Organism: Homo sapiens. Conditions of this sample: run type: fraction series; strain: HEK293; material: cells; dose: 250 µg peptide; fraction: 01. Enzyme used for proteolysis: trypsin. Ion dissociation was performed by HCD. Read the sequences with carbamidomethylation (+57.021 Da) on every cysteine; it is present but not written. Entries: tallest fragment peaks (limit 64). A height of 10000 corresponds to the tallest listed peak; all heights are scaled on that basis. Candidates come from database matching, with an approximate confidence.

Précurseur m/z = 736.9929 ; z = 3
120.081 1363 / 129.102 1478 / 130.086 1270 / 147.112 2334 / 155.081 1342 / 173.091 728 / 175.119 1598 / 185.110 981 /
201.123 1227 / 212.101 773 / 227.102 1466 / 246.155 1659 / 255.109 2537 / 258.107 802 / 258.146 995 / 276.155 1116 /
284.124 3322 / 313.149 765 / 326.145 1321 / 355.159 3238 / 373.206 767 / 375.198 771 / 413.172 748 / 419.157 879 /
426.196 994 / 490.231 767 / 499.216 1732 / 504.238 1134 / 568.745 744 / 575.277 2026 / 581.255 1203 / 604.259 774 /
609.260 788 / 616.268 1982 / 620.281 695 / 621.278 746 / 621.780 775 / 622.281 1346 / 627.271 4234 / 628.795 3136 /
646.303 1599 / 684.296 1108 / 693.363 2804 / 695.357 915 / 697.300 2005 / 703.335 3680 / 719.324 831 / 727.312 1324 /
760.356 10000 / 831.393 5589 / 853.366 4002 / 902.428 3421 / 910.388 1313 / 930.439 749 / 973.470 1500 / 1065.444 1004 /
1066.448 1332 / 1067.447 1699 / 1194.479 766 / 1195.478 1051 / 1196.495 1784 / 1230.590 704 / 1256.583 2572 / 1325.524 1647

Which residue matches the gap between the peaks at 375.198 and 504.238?
The observed gap, 129.040, agrees with the residue mass of glutamate (E), 129.043.

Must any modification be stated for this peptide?
Yes (carbamylation on the N-terminus).

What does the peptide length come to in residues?
24 residues in total.

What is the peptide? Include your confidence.
  (+43.01)-GPGASGEQPEPGEAAAGGAAEEAR [very high, 99%]

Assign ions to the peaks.
y8 (760.356), y9 (831.393), y7 (703.335), y10 (902.428), internal EPG (284.124), internal EQP (355.159), y14^2 (628.795), y14 (1256.583), b3 (255.109), y5 (575.277), internal PGASGE (499.216), y2 (246.155), y1 (175.119), y11 (973.470), internal PE (227.102), internal PG (155.081), b4 (326.145), internal PEPGEA (581.255), y4 (504.238), internal PGEAA (426.196), internal EQ (258.107), y3 (375.198), internal PGAS (313.149), b5 (413.172), y14-NH3^2 (620.281)